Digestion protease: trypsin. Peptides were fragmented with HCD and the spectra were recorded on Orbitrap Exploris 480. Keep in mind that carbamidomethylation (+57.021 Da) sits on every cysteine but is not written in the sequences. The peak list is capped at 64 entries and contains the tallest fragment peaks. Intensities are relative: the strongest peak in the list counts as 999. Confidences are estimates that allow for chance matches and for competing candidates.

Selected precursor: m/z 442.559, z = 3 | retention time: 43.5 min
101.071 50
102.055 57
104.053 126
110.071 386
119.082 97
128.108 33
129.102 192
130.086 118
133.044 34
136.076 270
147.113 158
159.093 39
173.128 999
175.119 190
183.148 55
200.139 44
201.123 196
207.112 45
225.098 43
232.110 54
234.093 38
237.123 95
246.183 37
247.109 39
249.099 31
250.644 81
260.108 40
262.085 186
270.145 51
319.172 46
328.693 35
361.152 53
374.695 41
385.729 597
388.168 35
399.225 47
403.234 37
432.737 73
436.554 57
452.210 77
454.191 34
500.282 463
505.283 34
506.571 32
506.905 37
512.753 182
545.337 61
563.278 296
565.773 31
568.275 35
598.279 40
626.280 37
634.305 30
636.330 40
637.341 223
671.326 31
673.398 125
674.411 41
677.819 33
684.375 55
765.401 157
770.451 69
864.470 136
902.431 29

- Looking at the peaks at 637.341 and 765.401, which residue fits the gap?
  Here the gap is 128.060, a match for glutamine (Q) with its residue mass of 128.059.

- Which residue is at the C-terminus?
  The residue is arginine (R).

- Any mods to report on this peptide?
  Nope.

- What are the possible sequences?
  - SLTCVQHPLDR (0.99)

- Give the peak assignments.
  immonium Q = 101.071, immonium H = 110.071, immonium C(cam) = 133.044, a2 = 173.128, y1 = 175.119, b2 = 201.123, internal CV-CO = 232.110, y4++ = 250.644, internal CV = 260.108, internal TC = 262.085, y5++ = 319.172, internal TCV = 361.152, y6-NH3++ = 374.695, internal CVQ = 388.168, y3 = 403.234, y7++ = 432.737, prec-H2O+++ = 436.554, y4 = 500.282, y8++ = 512.753, y9++ = 563.278, y5 = 637.341, y6 = 765.401, y7 = 864.470

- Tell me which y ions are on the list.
  y1, y3, y4, y5, y6, y7, y8 and y9.

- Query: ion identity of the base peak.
  That's a2 at m/z 173.128, in other words the first 2 residues (SL), charge 1+, minus CO.